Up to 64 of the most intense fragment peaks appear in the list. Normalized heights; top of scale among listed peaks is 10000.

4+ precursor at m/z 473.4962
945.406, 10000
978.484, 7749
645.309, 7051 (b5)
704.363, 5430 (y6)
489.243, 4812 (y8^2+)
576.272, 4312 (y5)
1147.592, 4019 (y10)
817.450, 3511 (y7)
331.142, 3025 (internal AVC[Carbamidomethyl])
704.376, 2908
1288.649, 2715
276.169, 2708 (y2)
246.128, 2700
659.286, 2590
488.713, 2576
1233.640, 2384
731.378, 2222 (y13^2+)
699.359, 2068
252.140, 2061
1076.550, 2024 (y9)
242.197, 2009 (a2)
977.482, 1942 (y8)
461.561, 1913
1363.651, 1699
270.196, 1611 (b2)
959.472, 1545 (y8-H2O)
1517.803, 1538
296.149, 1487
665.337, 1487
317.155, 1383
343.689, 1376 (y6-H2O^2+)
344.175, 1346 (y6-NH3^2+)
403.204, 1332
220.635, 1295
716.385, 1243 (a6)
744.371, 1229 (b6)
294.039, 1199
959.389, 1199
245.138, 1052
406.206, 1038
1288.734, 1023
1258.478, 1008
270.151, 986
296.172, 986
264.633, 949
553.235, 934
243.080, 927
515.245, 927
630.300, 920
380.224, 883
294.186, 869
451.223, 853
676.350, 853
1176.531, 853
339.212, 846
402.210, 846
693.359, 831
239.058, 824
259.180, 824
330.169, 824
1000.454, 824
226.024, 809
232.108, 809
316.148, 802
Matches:
  RLC[Carbamidomethyl]TNVAVC[Carbamidomethyl]IKGNETR - confident, 99%
Modified residues: carbamidomethylation on C3 and carbamidomethylation on C9; Chemical formula: C76H135N27O25S2; Mass error: -0.4 ppm; Cleavages seen: 10 of 15; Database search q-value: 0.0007; Source protein: Large ribosomal subunit protein uL16m (MRPL16, P38064); Species: Saccharomyces cerevisiae; Order not shown by the fragments: R1-L2, T4-N5, G12-E14, T15-R16

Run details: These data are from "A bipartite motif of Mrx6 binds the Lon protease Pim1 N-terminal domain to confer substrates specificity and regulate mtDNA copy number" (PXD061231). Biological source: Saccharomyces cerevisiae. Sample details: material: mitochondria. Cleavage enzyme: trypsin. Mass spectrometer used: impact II. Fragment m/z values are singly charged equivalents where a charge could be assigned, and as recorded otherwise.